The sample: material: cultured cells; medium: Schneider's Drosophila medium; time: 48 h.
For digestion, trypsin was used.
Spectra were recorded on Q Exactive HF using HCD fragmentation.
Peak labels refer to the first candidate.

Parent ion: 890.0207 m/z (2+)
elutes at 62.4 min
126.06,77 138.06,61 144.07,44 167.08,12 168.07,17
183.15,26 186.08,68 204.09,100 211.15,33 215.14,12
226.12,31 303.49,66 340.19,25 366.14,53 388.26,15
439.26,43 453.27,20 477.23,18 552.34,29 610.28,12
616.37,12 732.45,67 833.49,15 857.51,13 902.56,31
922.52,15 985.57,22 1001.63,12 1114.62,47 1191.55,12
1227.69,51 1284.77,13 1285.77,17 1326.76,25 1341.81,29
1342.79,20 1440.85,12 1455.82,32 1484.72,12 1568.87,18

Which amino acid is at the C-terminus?
Lysine, K.

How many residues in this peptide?
16 amino acid residues.

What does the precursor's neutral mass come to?
Neutral mass: 1778.027 Da; formula: (m/z − 1.00728) × 2.

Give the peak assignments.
[(183.15, "a2"), (211.15, "b2"), (340.19, "int(PLE)"), (388.26, "y4"), (439.26, "int(PLEV)"), (453.27, "b4"), (552.34, "b5"), (616.37, "y6"), (833.49, "y15^2"), (857.51, "y8"), (922.52, "b8"), (985.57, "y9"), (1114.62, "y10"), (1227.69, "y11"), (1326.76, "y12"), (1455.82, "y13"), (1568.87, "y14")]

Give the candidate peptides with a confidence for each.
IPLEVIEQIQIDGLAK
ID confidence: high